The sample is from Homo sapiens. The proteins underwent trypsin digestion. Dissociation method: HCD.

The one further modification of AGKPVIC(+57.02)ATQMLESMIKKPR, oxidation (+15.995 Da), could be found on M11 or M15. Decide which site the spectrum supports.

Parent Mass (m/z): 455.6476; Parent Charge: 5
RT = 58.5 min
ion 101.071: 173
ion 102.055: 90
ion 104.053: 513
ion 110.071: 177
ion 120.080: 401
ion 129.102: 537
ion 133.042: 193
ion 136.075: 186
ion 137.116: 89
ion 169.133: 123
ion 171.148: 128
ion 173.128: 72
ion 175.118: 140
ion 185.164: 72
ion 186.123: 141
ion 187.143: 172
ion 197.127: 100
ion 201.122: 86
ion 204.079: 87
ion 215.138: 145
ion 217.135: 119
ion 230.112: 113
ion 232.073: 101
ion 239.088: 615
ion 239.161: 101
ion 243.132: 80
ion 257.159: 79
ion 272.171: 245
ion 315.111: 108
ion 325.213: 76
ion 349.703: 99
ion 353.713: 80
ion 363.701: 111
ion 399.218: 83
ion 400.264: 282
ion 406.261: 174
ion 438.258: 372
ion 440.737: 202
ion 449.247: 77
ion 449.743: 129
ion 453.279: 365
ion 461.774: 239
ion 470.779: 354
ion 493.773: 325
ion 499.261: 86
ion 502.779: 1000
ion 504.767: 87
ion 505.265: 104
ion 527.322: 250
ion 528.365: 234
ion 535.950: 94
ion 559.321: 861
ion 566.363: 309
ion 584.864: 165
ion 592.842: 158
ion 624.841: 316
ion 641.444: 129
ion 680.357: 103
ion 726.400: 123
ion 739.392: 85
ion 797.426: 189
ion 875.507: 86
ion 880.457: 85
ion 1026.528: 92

Result: site M15, AGKPVIC(+57.02)ATQMLESM(+15.99)IKKPR. Checked against y7²⁺ at 438.258, y8²⁺ at 502.779 and y9²⁺ at 559.321: M15 fits, no fit for M11.

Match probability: 0.99
Fragment matches: 101.07 a2, 102.06 Imm-E, 104.05 Imm-M, 120.08 b3-H2O²⁺, 133.04 Imm-C(cam), 169.13 internal-PV-CO, 175.12 y1, 186.12 internal-GK, 197.13 internal-PV, 204.08 internal-C(+57.02)A-CO, 215.14 internal-LE-CO, 230.11 internal-TQ, 232.07 internal-C(+57.02)A, 243.13 internal-LE, 257.16 b3, 272.17 y2, 363.70 b7²⁺, 399.22 b8²⁺, 400.26 y3, 406.26 y7-CH4SO²⁺, 438.26 y7²⁺, 440.74 b9-H2O²⁺, 449.74 b9²⁺, 453.28 b5, 470.78 y8-CH4SO²⁺, 493.77 y8-H2O²⁺, 502.78 y8²⁺, 504.77 b10-H2O²⁺, 505.27 b10-H2O²⁺+i, 527.32 y9-CH4SO²⁺, 528.37 y4, 559.32 y9²⁺, 566.36 b6, 592.84 y10-CH4SO²⁺, 624.84 y10²⁺, 641.44 y5, 680.36 y11-NH3²⁺, 726.40 b7, 739.39 y12²⁺, 797.43 b8, 875.51 y7, 880.46 b9-H2O, 1026.53 b10